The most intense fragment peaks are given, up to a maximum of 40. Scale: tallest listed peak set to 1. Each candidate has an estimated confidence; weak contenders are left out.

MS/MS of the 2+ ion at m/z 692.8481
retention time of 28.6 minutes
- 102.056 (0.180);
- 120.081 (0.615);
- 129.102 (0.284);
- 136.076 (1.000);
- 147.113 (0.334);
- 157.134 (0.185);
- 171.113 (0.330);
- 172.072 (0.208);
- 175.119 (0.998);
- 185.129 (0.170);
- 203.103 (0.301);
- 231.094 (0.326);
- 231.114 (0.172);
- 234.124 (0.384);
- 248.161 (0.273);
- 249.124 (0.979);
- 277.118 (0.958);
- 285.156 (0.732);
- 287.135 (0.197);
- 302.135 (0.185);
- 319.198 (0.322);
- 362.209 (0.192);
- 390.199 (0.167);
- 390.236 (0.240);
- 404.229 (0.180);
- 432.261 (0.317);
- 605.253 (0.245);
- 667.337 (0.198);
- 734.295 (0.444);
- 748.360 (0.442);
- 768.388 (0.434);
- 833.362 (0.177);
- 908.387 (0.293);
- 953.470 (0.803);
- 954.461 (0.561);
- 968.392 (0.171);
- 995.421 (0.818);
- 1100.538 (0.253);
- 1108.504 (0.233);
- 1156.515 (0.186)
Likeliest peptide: IGNFGQTNYAATK, very high
Elemental formula: C61H93N17O20 | Calculated mass: 1383.6783 Da | Error: +2.4 ppm | Intensity explained: 39% | Bonds covered: 9 of 12 | Precursor neutral mass: 1383.682 Da | Order not shown by the fragments: I1-G2, G5-Q6, N8-Y9
Annotation:
- 102.056 (0.180) "unknown";
- 120.081 (0.615) "Imm-F";
- 129.102 (0.284) "y1-H2O+";
- 136.076 (1.000) "Imm-Y";
- 147.113 (0.334) "y1+";
- 157.134 (0.185) "unknown";
- 171.113 (0.330) "b2+";
- 172.072 (0.208) "unknown";
- 175.119 (0.998) "unknown";
- 185.129 (0.170) "unknown";
- 203.103 (0.301) "unknown";
- 231.094 (0.326) "unknown";
- 231.114 (0.172) "unknown";
- 234.124 (0.384) "unknown";
- 248.161 (0.273) "y2+";
- 249.124 (0.979) "unknown";
- 277.118 (0.958) "unknown";
- 285.156 (0.732) "b3+";
- 287.135 (0.197) "int. GQT";
- 302.135 (0.185) "unknown";
- 319.198 (0.322) "y3+";
- 362.209 (0.192) "unknown";
- 390.199 (0.167) "unknown";
- 390.236 (0.240) "y4+";
- 404.229 (0.180) "unknown";
- 432.261 (0.317) "unknown";
- 605.253 (0.245) "unknown";
- 667.337 (0.198) "y6+";
- 734.295 (0.444) "unknown";
- 748.360 (0.442) "unknown";
- 768.388 (0.434) "y7+";
- 833.362 (0.177) "unknown";
- 908.387 (0.293) "unknown";
- 953.470 (0.803) "y9+";
- 954.461 (0.561) "unknown";
- 968.392 (0.171) "unknown";
- 995.421 (0.818) "unknown";
- 1100.538 (0.253) "y10+";
- 1108.504 (0.233) "unknown";
- 1156.515 (0.186) "unknown"
Likely also present: GHEELTGEDYNVEEEGDR (3+, m/z 693.29): 175.119 -> y1+ | 605.253 -> y5+ | 734.295 -> y6+ | 833.362 -> y7+ | 968.392 -> b9+

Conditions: The peptides result from digestion with trypsin. The method of fragmentation was HCD.